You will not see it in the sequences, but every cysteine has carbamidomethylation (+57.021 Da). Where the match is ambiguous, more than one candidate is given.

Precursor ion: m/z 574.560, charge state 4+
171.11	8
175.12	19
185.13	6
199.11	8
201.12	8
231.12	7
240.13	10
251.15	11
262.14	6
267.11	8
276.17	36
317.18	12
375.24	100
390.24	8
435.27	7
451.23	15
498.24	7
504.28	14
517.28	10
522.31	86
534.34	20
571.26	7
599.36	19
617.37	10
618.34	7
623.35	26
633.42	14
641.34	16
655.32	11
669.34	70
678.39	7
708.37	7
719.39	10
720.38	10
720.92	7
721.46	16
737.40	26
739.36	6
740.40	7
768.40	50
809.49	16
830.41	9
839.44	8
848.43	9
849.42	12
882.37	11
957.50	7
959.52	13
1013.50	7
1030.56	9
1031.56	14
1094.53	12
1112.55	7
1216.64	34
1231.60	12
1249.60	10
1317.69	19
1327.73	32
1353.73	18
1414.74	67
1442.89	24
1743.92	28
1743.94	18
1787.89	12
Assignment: IHEAAFVLPTWADQVLNKKD
Confidence in the match: almost certain, 99%
Explained intensity: 32%
Bonds covered: 13 of 19
Source protein: Spermidine synthase (SPE3, Q59Z50)
Protein positions: 278-297
Observed mass: 2294.211 Da
Residues the ladder does not order: I1-H2, E3-A4, A5-F6, D13-V15, K19-D20
Peaks accounted for: 262.14 [y2], 390.24 [y3], 504.28 [y4], 617.37 [y5], 959.52 [y8], 1030.56 [y9], 1216.64 [y10], 1317.69 [y11], 1414.74 [y12], 251.15 [b2], 451.23 [b4], 669.34 [b6], 768.40 [b7], 599.36 [y5-18], 641.34 [a6], 571.26 [internal-PTWAD]

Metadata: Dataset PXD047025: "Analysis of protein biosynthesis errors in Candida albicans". The sample is from Candida albicans. Conditions of this sample: strain: T0; genotype: wild type; material: cells; medium: YPD; time: exponential phase (OD 1.0-1.5). Digestion was done with trypsin. Acquisition instrument: Q Exactive.